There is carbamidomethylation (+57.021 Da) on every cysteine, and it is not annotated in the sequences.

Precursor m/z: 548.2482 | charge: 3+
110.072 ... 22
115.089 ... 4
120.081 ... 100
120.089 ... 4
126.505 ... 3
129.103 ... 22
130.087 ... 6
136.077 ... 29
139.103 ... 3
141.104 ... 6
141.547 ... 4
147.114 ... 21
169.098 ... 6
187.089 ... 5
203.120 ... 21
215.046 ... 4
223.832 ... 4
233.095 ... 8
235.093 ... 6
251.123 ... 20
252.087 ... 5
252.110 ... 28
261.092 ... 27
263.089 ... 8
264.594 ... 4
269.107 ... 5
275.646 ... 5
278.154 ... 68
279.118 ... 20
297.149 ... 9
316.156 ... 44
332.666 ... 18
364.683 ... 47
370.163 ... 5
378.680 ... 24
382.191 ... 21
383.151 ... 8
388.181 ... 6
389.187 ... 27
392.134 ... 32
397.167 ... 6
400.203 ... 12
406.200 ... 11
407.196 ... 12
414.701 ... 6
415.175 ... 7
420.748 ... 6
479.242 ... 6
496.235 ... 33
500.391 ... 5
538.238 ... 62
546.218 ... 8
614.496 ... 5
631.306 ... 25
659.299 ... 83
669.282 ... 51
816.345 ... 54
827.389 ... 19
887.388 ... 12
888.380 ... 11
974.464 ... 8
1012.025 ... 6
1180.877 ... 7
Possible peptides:
* LMHNYPAFMMEMK [very strong, 99%]
Mods: none; Chemical formula: C73H111N17O18S4; Mass error: +3.2 ppm; From protein: Retrotransposon-derived protein PEG10 (PEG10, Q86TG7); Position in protein: 143-155; Measured neutral mass: 1641.723 Da; Stretches of unproven order: L1-H3
Matched peaks: 110.072 Imm-H, 120.081 Imm-F, 129.103 y1-H2O, 130.087 y1-NH3, 136.077 Imm-Y, 141.104 PA-CO internal, 147.114 y1, 169.098 PA internal, 233.095 ME-CO internal, 235.093 MM-CO internal, 251.123 FM-CO internal, 252.110 HN internal, 261.092 ME internal, 263.089 MM internal, 269.107 MH internal, 278.154 y2, 279.118 FM internal, 370.163 b6-NH3^2, 378.680 b6^2, 382.191 b3, 383.151 MHN internal, 389.187 y3-H2O, 392.134 MME internal, 407.196 y3, 415.175 HNY internal, 496.235 b4, 538.238 y4, 546.218 MHNY internal, 631.306 a5, 659.299 b5, 669.282 y5, 816.345 y6, 827.389 b7, 887.388 y7, 974.464 b8

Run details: The analysed material came from Homo sapiens. Peptide fragmentation: HCD.